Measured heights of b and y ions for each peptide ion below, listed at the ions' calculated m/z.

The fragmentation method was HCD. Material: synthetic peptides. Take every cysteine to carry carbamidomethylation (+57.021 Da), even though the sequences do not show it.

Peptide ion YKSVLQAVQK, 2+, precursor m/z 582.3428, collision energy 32
m/z=147.113 | RelativeIntensity=10 | assignment=y1; m/z=275.171 | RelativeIntensity=10 | assignment=y2; m/z=292.166 | RelativeIntensity=24 | assignment=b2; m/z=374.240 | RelativeIntensity=7 | assignment=y3; m/z=379.198 | RelativeIntensity=8 | assignment=b3; m/z=445.277 | RelativeIntensity=15 | assignment=y4; m/z=478.266 | RelativeIntensity=2 | assignment=b4; m/z=500.811 | RelativeIntensity=24 | assignment=y9(2+); m/z=573.336 | RelativeIntensity=17 | assignment=y5; m/z=591.350 | RelativeIntensity=2 | assignment=b5
m/z=686.420 | RelativeIntensity=23 | assignment=y6; m/z=719.409 | RelativeIntensity=3 | assignment=b6; m/z=785.488 | RelativeIntensity=16 | assignment=y7; m/z=790.446 | RelativeIntensity=4 | assignment=b7; m/z=872.520 | RelativeIntensity=100 | assignment=y8; m/z=889.514 | RelativeIntensity=5 | assignment=b8; m/z=1000.615 | RelativeIntensity=3 | assignment=y9

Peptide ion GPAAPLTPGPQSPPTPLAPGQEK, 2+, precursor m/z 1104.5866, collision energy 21
m/z=558.288 | RelativeIntensity=80 | assignment=y5; m/z=608.340 | RelativeIntensity=100 | assignment=b7; m/z=800.920 | RelativeIntensity=20 | assignment=y16(2+); m/z=839.462 | RelativeIntensity=20 | assignment=y8; m/z=956.512 | RelativeIntensity=100 | assignment=y19(2+); m/z=1074.558 | RelativeIntensity=20 | assignment=b12; m/z=1134.615 | RelativeIntensity=40 | assignment=y11; m/z=1600.833 | RelativeIntensity=80 | assignment=y16; m/z=1650.885 | RelativeIntensity=40 | assignment=b18

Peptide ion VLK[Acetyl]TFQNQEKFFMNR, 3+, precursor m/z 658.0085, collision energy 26
m/z=175.119 | RelativeIntensity=2 | assignment=y1; m/z=213.160 | RelativeIntensity=11 | assignment=b2; m/z=289.162 | RelativeIntensity=1 | assignment=y2; m/z=383.265 | RelativeIntensity=15 | assignment=b3; m/z=420.202 | RelativeIntensity=4 | assignment=y3; m/z=421.721 | RelativeIntensity=1 | assignment=y6(2+); m/z=484.313 | RelativeIntensity=2 | assignment=b4; m/z=550.271 | RelativeIntensity=1 | assignment=y8(2+); m/z=567.271 | RelativeIntensity=6 | assignment=y4; m/z=607.293 | RelativeIntensity=6 | assignment=y9(2+)
m/z=629.843 | RelativeIntensity=1 | assignment=b10(2+); m/z=671.322 | RelativeIntensity=8 | assignment=y10(2+); m/z=714.339 | RelativeIntensity=9 | assignment=y5; m/z=744.856 | RelativeIntensity=31 | assignment=y11(2+); m/z=795.380 | RelativeIntensity=98 | assignment=y12(2+); m/z=842.434 | RelativeIntensity=4 | assignment=y6; m/z=880.433 | RelativeIntensity=100 | assignment=y13(2+); m/z=936.975 | RelativeIntensity=12 | assignment=y14(2+); m/z=971.477 | RelativeIntensity=3 | assignment=y7; m/z=1099.535 | RelativeIntensity=2 | assignment=y8
m/z=1213.578 | RelativeIntensity=3 | assignment=y9; m/z=1341.637 | RelativeIntensity=1 | assignment=y10

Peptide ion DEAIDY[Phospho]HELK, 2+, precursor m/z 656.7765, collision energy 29
m/z=147.113 | RelativeIntensity=32 | assignment=y1; m/z=245.077 | RelativeIntensity=78 | assignment=b2; m/z=260.197 | RelativeIntensity=22 | assignment=y2; m/z=316.114 | RelativeIntensity=69 | assignment=b3; m/z=429.198 | RelativeIntensity=5 | assignment=b4; m/z=442.681 | RelativeIntensity=7 | assignment=y6(2+); m/z=499.223 | RelativeIntensity=25 | assignment=y7(2+); m/z=526.298 | RelativeIntensity=5 | assignment=y4; m/z=534.742 | RelativeIntensity=71 | assignment=y8(2+); m/z=599.263 | RelativeIntensity=5 | assignment=y9(2+)
m/z=769.328 | RelativeIntensity=19 | assignment=y5; m/z=884.355 | RelativeIntensity=100 | assignment=y6; m/z=997.439 | RelativeIntensity=55 | assignment=y7; m/z=1053.356 | RelativeIntensity=7 | assignment=b8; m/z=1068.476 | RelativeIntensity=52 | assignment=y8; m/z=1166.440 | RelativeIntensity=6 | assignment=b9

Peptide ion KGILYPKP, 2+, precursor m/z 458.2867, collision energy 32
m/z=116.071 | RelativeIntensity=100 | assignment=y1; m/z=186.124 | RelativeIntensity=3 | assignment=b2; m/z=244.166 | RelativeIntensity=4 | assignment=y2; m/z=299.208 | RelativeIntensity=6 | assignment=b3; m/z=341.218 | RelativeIntensity=9 | assignment=y3; m/z=412.292 | RelativeIntensity=10 | assignment=b4; m/z=504.282 | RelativeIntensity=3 | assignment=y4; m/z=575.355 | RelativeIntensity=39 | assignment=b5; m/z=617.366 | RelativeIntensity=2 | assignment=y5; m/z=672.408 | RelativeIntensity=6 | assignment=b6
m/z=787.471 | RelativeIntensity=5 | assignment=y7; m/z=800.503 | RelativeIntensity=9 | assignment=b7

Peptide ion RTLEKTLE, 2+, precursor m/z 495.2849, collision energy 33
m/z=148.060 | RelativeIntensity=28 | assignment=y1; m/z=258.156 | RelativeIntensity=3 | assignment=b2; m/z=261.145 | RelativeIntensity=45 | assignment=y2; m/z=314.692 | RelativeIntensity=3 | assignment=b5(2+); m/z=362.192 | RelativeIntensity=2 | assignment=y3; m/z=365.216 | RelativeIntensity=50 | assignment=b6(2+); m/z=371.240 | RelativeIntensity=21 | assignment=b3; m/z=421.758 | RelativeIntensity=34 | assignment=b7(2+); m/z=490.287 | RelativeIntensity=4 | assignment=y4; m/z=500.283 | RelativeIntensity=57 | assignment=b4
m/z=619.330 | RelativeIntensity=1 | assignment=y5; m/z=628.378 | RelativeIntensity=100 | assignment=b5; m/z=729.425 | RelativeIntensity=36 | assignment=b6; m/z=833.461 | RelativeIntensity=1 | assignment=y7; m/z=842.509 | RelativeIntensity=5 | assignment=b7

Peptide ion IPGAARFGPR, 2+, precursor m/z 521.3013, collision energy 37
m/z=175.119 | RelativeIntensity=10 | assignment=y1; m/z=211.144 | RelativeIntensity=4 | assignment=b2; m/z=272.172 | RelativeIntensity=2 | assignment=y2; m/z=329.193 | RelativeIntensity=3 | assignment=y3; m/z=387.722 | RelativeIntensity=1 | assignment=y7(2+); m/z=416.233 | RelativeIntensity=3 | assignment=y8(2+); m/z=464.759 | RelativeIntensity=100 | assignment=y9(2+); m/z=476.262 | RelativeIntensity=7 | assignment=y4; m/z=566.341 | RelativeIntensity=2 | assignment=b6; m/z=703.400 | RelativeIntensity=1 | assignment=y6
m/z=770.431 | RelativeIntensity=2 | assignment=b8; m/z=831.458 | RelativeIntensity=5 | assignment=y8; m/z=867.484 | RelativeIntensity=3 | assignment=b9; m/z=928.511 | RelativeIntensity=7 | assignment=y9